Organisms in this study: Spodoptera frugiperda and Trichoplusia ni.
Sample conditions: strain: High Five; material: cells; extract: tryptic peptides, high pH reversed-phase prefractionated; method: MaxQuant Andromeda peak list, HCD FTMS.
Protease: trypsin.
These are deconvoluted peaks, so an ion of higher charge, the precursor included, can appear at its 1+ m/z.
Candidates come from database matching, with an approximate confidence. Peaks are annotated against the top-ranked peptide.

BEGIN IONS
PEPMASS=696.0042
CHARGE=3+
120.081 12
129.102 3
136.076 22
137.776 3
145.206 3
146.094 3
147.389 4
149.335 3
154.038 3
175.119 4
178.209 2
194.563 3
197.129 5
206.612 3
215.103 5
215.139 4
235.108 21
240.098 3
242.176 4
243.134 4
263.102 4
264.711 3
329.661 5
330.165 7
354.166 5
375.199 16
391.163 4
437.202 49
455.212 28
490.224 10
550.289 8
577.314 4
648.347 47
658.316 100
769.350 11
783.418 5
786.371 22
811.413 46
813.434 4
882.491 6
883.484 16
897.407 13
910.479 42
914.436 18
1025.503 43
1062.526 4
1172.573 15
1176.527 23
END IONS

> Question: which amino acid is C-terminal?
Arginine, symbol R.

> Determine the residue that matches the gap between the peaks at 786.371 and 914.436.
The two peaks differ by 128.065; this matches glutamine (Q), residue mass 128.059.

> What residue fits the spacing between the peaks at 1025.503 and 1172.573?
With a residue mass of 147.068, phenylalanine (F) matches the gap of 147.070.

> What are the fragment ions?
120.081 immonium F; 136.076 immonium Y; 175.119 y1; 215.103 int. VN(deam); 235.108 int. YA; 263.102 int. N(deam)F; 329.661 y6^2; 375.199 y3; 391.163 int. N(deam)FQ; 490.224 y4; 577.314 b5; 648.347 b6; 658.316 y6; 769.350 y7-17; 783.418 a7; 786.371 y7; 811.413 b7; 897.407 y8-17; 910.479 b8; 914.436 y8; 1025.503 b9; 1172.573 b10; 1176.527 y10

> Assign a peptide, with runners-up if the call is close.
RSLGYAYVN(deam)FQQPADAER (confidence 0.99)

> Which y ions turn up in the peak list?
y1, y3, y4, y6, y7, y8 and y10.